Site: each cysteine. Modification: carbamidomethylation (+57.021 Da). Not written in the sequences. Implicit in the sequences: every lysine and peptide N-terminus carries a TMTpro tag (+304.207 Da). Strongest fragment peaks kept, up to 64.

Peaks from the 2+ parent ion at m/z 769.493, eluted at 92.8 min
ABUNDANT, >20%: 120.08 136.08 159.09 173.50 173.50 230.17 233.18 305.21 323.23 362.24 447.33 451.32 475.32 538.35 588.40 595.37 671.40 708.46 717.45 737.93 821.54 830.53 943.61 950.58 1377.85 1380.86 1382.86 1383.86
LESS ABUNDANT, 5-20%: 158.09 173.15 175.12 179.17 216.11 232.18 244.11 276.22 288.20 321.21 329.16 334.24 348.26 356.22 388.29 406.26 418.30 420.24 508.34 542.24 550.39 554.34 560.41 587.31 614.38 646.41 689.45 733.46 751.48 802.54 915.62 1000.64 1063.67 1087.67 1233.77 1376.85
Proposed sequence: GIIELLGSK
Confidence: secure, 99%
Molecular formula: C58[13C]14H126N12[15N]4O19 | Share of listed intensity explained: 56% | Organism: Rattus norvegicus | Measured neutral mass: 1536.971 Da | Stretches of unproven order: none
Matched peaks:
mz,ion
305.21,tag ion
334.24,a1
356.22,internal IIE
362.24,b1
447.33,a2
451.32,y1
475.32,b2
538.35,y2
560.41,a3
588.40,b3
595.37,y3
689.45,a4
708.46,y4
717.45,b4
802.54,a5
821.54,y5
830.53,b5
915.62,a6
943.61,b6
950.58,y6
1000.64,b7
1063.67,y7
1087.67,b8

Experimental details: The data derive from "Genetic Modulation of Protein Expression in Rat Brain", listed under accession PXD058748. The sample under study is from Rattus norvegicus. Conditions of this sample: material: whole brain. Digest: trypsin. Peptides were fragmented with HCD and the spectra were recorded on Orbitrap Fusion.